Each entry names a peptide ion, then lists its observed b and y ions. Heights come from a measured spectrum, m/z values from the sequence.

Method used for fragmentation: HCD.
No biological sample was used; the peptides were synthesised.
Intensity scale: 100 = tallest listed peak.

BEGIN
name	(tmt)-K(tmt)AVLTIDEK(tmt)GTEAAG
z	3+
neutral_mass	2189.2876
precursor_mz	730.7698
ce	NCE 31
mass	intensity	Annotation
147.076	9	y2
329.736	21	b2++
379.270	76	b3++
435.812	61	b4++
486.336	73	b5++
542.878	45	b6++
600.392	100	b7++
664.913	39	b8++
757.534	9	b3
843.542	27	b9++
862.483	18	y7
872.053	15	b10++
922.577	18	b11++
971.665	9	b5
987.098	21	b12++
991.526	36	y8
1022.617	15	b13++
1106.553	45	y9
1219.637	15	y10
1320.684	21	y11
1433.769	9	y12
END

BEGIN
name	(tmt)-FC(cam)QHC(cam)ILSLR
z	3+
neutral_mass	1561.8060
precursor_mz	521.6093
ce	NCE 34
mass	intensity	Annotation
175.119	24	y1
288.203	3	y2
375.235	20	y3
377.239	9	b1
381.221	4	y6++
401.697	41	b4++
449.750	19	y7++
481.712	51	b5++
488.319	64	y4
537.269	24	b2
538.254	22	b6++
593.795	5	y9++
594.796	7	b7++
601.403	73	y5
665.328	72	b3
761.434	100	y6
802.387	17	b4
898.493	10	y7
END

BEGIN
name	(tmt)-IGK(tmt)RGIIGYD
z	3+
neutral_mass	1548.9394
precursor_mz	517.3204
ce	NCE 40
mass	intensity	Annotation
134.045	53	y1
297.108	69	y2
343.254	31	b1
354.130	9	y3
379.270	41	b3++
400.276	16	b2
457.321	12	b4++
485.832	22	b5++
542.374	31	b6++
598.916	25	b7++
604.353	38	y9++
627.427	100	b8++
END

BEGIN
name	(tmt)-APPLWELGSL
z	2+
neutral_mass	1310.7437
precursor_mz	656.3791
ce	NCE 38
mass	intensity	Annotation
132.102	6	y1
219.134	12	y2
276.155	3	y3
301.207	21	b1
389.239	2	y4
398.260	10	b2
608.397	100	b4
794.476	28	b5
923.519	31	b6
1036.603	2	b7
1093.624	1	b8
END

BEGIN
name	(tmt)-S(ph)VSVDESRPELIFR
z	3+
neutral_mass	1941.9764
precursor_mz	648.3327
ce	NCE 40
mass	intensity	Annotation
175.119	95	y1
322.187	14	y2
387.729	13	y6++
397.169	16	b1
435.271	13	y3
465.780	5	y7++
509.296	100	y8++
548.355	27	y4
573.817	81	y9++
631.330	9	y10++
677.398	13	y5
680.865	5	y11++
698.321	10	b10++
724.381	16	y12++
754.863	8	b11++
773.915	11	y13++
774.451	87	y6
END

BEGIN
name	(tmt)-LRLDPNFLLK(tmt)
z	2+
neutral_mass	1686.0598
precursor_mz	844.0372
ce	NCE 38
mass	intensity	Annotation
343.254	4	b1
376.276	37	y1
469.785	2	b6++
489.360	15	y2
499.355	7	b2
543.319	3	b7++
599.861	3	b8++
602.444	5	y3
612.439	3	b3
672.914	1	y9++
727.466	100	b4
749.512	4	y4
863.555	1	y5
938.562	2	b6
960.608	44	y6
1075.635	2	y7
1085.630	2	b7
1188.719	2	y8
1198.715	3	b8
1311.799	3	b9
END

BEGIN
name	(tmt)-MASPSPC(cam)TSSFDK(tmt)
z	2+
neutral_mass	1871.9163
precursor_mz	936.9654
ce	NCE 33
mass	intensity	Annotation
361.211	51	b1
376.276	100	y1
432.248	54	b2
519.280	88	b3
585.787	12	y8++
616.333	1	b4
629.303	2	y9++
638.371	11	y3
677.829	6	y10++
703.365	35	b5
721.345	3	y11++
725.403	13	y4
812.435	15	y5
913.483	11	y6
960.448	5	b7
1061.496	4	b8
1073.513	4	y7
1148.528	4	b9
1170.566	32	y8
1235.560	2	b10
1257.598	7	y9
1354.651	33	y10
1382.628	2	b11
1441.683	13	y11
1497.655	17	b12
1512.720	10	y12
END

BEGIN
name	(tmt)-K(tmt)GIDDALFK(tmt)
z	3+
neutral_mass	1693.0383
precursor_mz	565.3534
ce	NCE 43
mass	intensity	Annotation
294.218	5	b1++
322.728	12	b2++
376.276	38	y1
379.270	6	b3++
436.784	31	b4++
494.297	100	b5++
523.344	30	y2
529.816	19	b6++
586.358	4	b7++
587.428	9	b1
636.428	8	y3
644.450	6	b2
707.465	16	y4
822.492	7	y5
872.561	8	b4
937.519	3	y6
987.588	30	b5
1058.625	8	b6
1107.625	5	y8
1171.709	3	b7
END

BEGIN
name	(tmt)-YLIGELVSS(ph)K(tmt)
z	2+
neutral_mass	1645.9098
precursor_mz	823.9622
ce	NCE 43
mass	intensity	Annotation
376.276	16	y1
393.234	100	b1
506.318	67	b2
619.402	21	b3
676.423	15	b4
805.466	36	b5
918.550	15	b6
1017.618	5	b7
END